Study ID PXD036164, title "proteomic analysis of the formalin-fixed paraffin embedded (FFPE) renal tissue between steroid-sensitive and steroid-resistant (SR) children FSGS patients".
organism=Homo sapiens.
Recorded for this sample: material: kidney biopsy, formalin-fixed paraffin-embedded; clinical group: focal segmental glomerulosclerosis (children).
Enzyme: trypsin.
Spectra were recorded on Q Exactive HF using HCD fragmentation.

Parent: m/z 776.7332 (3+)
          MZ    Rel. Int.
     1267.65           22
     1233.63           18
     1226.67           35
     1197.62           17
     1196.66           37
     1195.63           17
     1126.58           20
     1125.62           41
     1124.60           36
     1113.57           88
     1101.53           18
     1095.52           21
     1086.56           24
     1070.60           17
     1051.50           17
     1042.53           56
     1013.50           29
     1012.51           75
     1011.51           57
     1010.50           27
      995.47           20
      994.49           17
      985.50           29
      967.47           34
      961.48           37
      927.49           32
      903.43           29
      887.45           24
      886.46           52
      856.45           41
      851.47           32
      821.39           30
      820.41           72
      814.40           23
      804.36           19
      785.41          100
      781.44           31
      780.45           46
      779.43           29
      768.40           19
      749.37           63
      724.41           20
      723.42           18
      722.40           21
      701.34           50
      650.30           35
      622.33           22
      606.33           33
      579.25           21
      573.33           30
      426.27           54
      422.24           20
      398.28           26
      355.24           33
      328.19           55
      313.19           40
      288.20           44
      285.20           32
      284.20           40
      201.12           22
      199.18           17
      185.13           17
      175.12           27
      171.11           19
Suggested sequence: (ac)-AEAHQAVAFQFTVTPDGIDLR (almost certain)
Modifications: acetylation on the N-terminus
Chemical formula: C104H158N28O33
Precursor mass error: +9.9 ppm
Protein match: Carnitine O-palmitoyltransferase 1, liver isoform (CPT1A, P50416)
Position in protein: 2-22
Order taken from the database: A1-Q5, A6-V7, F11-V13, P15-D16, G17-D19
Fragment matches:
- y1, 175.12
- y2, 288.20
- y5, 573.33
- b5, 579.25
- b7, 749.37
- y7-NH3, 768.40
- y7, 785.41
- b8, 820.41
- y8, 886.46
- b9, 967.47
- b10, 1095.52
- y11, 1233.63